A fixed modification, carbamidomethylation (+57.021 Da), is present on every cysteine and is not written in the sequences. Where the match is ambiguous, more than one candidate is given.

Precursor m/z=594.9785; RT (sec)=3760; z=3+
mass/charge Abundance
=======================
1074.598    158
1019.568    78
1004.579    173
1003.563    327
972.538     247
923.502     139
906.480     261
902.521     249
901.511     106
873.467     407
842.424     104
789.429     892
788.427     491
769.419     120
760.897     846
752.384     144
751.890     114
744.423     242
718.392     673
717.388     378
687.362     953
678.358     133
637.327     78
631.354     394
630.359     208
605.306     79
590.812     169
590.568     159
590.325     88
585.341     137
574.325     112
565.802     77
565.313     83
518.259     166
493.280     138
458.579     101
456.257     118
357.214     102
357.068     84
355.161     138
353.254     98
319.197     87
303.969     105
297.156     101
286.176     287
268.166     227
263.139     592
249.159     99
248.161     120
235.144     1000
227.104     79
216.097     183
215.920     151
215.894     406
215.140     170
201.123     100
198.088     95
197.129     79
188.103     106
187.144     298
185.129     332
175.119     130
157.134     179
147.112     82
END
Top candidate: VYFPEQIHDVVHATK - confident, 99%
PTMs: none
Chemical formula: C83H123N21O23
Calculated monoisotopic mass: 1781.9101 Da
Precursor error: +2.0 ppm
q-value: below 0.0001
Taxon: Bos taurus
Order taken from the database: P4-Q6, D9-V11
Matched peaks:
  147.11 y1
  248.16 y2
  319.20 y3
  456.26 y4
  769.42 y7
  906.48 y8
  1019.57 y9
  687.36 y12^2+
  458.58 y12^3+
  760.90 y13^2+
  842.42 y14^2+
  263.14 b2
  565.31 y10-H2O^2+
  565.80 y10-NH3^2+
  678.36 y12-H2O^2+
  751.89 y13-H2O^2+
  235.14 a2
  355.16 int. PEQ
  605.31 int. PEQIH
Likely also present: IATLASGLEVGR/2 at m/z 593.84, with y1 175.12, b2 185.13, b3 286.18, y6 630.36, y7 717.39, y8 788.43, y9 901.51

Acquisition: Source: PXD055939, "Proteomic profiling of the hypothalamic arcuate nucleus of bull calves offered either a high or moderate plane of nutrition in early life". This sample is of Bos taurus origin. Experimental condition: material: hypothalamic arcuate nucleus. Enzyme used for proteolysis: trypsin. Fragmentation was carried out by HCD, with Q Exactive HF as the instrument.